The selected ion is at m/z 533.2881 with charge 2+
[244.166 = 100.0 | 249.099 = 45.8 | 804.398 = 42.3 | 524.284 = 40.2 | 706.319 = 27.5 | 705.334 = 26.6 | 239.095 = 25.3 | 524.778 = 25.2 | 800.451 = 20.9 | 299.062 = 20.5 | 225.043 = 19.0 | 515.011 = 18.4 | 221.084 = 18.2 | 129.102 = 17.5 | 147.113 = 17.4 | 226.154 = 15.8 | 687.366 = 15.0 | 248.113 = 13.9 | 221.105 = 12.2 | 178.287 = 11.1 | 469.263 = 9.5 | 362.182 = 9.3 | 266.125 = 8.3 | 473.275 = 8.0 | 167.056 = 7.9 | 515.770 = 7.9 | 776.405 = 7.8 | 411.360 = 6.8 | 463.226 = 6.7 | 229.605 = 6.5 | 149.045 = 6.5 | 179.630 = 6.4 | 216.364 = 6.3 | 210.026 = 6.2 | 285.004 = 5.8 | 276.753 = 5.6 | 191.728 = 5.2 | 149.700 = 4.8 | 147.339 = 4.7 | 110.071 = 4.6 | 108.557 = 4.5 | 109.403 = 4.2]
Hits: {"QHITNEVPK": "99%"}
Formula: C46H76N14O15 | Mass error: +0.2 ppm | Share of listed intensity explained: 66% | Source protein: Exportin-1 (emb, Q9TVM2) | Location: 806-814 | Species: Drosophila melanogaster | Observed mass: 1064.562 Da | Order not shown by the fragments: T4-V7
Annotation:
244.166,y2
249.099,b2-17
804.398,b7-18
524.284,precursor-18(2+)
706.319,b6-17
705.334,b6-18
524.778,precursor-17(2+)
800.451,y7
129.102,y1-18
147.113,y1
226.154,y2-18
687.366,y6
248.113,b2-18
469.263,y8(2+)
362.182,b3-17
266.125,b2
463.226,b4-17
110.071,immonium H

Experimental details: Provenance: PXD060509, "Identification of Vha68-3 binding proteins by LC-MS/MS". Biological source: Drosophila melanogaster. The sample: strain: S2 cell line; material: cells; extract: anti-HA immunoprecipitate, in-gel digest. Proteins were proteolysed with trypsin. Acquired on Orbitrap Fusion Lumos. Peaks come from MaxQuant's processed lists, in which most multiply charged fragments are given as 1+.